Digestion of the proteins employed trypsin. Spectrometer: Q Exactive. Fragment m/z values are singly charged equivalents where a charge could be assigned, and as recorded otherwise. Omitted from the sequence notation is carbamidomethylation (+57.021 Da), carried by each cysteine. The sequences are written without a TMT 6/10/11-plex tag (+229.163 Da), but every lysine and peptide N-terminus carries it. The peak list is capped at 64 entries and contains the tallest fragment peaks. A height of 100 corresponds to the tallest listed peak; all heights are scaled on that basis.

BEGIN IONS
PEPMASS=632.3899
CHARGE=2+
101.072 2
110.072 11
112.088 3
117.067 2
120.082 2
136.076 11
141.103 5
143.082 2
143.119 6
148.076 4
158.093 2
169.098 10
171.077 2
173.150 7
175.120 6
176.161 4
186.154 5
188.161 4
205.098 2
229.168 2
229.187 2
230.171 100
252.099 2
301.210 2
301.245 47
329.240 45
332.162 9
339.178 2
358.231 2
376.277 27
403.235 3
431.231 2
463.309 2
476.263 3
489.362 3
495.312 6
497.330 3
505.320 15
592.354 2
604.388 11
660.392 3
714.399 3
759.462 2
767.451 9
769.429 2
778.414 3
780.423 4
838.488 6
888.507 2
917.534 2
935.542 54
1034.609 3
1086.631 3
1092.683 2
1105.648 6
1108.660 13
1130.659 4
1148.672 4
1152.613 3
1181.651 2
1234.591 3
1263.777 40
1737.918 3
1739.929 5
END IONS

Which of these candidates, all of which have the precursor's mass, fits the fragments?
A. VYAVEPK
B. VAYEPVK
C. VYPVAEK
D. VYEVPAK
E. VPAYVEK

E (VPAYVEK). Count the b and y ions that match: 4 for A, 4 for B, 6 for C, 4 for D and 11 for E.

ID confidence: 0.99
Peaks accounted for: 230.17 is whole tag, 935.54 is y6, 301.25 is a1, 329.24 is b1, 1263.78 is p, 376.28 is y1, 505.32 is y2, 136.08 is Y immonium, 604.39 is y3, 169.10 is internal-PA, 332.16 is internal-PAY, 767.45 is y4, 838.49 is y5, 141.10 is internal-PA-CO, 660.39 is b4, 497.33 is b3, 759.46 is b5, 431.23 is internal-PAYV, 888.51 is b6, 917.53 is y6-H2O